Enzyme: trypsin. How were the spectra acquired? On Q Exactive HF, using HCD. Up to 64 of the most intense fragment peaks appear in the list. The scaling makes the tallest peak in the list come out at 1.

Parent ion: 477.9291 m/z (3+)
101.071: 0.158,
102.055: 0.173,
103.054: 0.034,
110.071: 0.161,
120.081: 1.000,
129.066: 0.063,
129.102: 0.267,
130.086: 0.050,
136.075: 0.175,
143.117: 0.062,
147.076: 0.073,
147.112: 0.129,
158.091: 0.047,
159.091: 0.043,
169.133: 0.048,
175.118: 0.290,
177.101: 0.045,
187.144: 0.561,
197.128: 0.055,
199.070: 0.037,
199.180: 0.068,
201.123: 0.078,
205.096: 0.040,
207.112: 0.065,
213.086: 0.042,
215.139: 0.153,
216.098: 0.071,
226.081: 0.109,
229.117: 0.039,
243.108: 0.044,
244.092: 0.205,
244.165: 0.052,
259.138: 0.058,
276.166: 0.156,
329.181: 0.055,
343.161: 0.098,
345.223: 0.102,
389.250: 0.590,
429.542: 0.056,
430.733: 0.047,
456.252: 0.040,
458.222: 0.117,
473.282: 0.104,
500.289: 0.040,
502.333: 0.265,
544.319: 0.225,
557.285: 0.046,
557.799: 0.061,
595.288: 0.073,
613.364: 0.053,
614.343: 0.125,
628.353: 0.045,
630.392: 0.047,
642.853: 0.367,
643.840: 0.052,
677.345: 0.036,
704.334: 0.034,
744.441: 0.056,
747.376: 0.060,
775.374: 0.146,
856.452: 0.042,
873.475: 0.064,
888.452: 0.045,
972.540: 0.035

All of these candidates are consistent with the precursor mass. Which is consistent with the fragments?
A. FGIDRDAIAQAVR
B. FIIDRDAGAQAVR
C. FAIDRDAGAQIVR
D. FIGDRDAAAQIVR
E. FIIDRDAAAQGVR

Selected: A, FGIDRDAIAQAVR. Matched b and y ions per candidate: 12 for A, 6 for B, 2 for C, 6 for D and 2 for E.

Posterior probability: 0.99
Identified fragments: y1 175.118 | y3 345.223 | y4 473.282 | y5 544.319 | y9^2+ 500.289 | y10^2+ 557.799 | y11^2+ 614.343 | y12^2+ 642.853 | b2 205.096 | b6 704.334 | b7 775.374 | b8 888.452 | y1-17 158.091 | y4-17 456.252 | a2 177.101 | a7 747.376 | Imm-Q 101.071 | Imm-F 120.081